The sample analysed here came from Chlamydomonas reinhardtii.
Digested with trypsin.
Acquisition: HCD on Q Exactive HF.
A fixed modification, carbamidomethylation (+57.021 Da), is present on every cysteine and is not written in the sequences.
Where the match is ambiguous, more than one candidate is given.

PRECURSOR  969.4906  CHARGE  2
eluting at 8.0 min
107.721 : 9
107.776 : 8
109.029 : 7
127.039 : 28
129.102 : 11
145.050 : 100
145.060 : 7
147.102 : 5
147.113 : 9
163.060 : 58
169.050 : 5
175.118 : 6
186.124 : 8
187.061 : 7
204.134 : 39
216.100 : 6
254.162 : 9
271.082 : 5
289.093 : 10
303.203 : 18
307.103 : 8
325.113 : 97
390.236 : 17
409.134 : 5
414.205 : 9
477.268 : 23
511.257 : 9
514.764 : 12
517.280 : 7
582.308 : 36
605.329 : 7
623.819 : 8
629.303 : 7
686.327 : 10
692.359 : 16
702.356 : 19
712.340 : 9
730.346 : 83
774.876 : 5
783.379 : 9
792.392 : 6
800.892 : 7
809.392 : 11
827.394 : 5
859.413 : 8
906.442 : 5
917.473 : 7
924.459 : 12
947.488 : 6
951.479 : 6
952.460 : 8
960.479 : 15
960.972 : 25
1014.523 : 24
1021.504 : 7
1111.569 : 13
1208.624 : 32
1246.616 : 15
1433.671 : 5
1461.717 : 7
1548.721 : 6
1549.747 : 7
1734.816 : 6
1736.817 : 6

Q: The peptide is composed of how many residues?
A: 20 residues long.

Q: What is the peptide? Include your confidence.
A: RPSGSGSTPPPPQSQSSVGK (0.99)

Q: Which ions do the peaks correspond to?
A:
m/z 129.102: y1-H2O
m/z 145.060: int(SG)
m/z 147.113: y1
m/z 186.124: y2-H2O
m/z 204.134: y2
m/z 216.100: int(QS)
m/z 254.162: b2
m/z 303.203: y3
m/z 390.236: y4
m/z 477.268: y5
m/z 511.257: b11^2
m/z 517.280: int(PPPPQ)
m/z 605.329: y6
m/z 623.819: b13^2
m/z 629.303: b7
m/z 692.359: y7
m/z 702.356: a8
m/z 712.340: b8-H2O
m/z 730.346: b8
m/z 774.876: b16^2
m/z 809.392: b9-H2O
m/z 827.394: b9
m/z 859.413: b18-NH3^2
m/z 906.442: b10-H2O
m/z 917.473: y9
m/z 924.459: b10
m/z 960.479: prec-H2O^2
m/z 960.972: prec-NH3^2
m/z 1014.523: y10
m/z 1021.504: b11
m/z 1111.569: y11
m/z 1208.624: y12
m/z 1246.616: b13
m/z 1461.717: b15
m/z 1548.721: b16
m/z 1734.816: b18

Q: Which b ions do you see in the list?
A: b2, b7, b8, b9, b10, b11, b13, b15, b16 and b18.

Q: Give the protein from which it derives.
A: Importin subunit alpha (CHLRE_02g094350v5, A0A2K3E1G3), residues 134 to 153.

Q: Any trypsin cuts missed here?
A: No missed sites.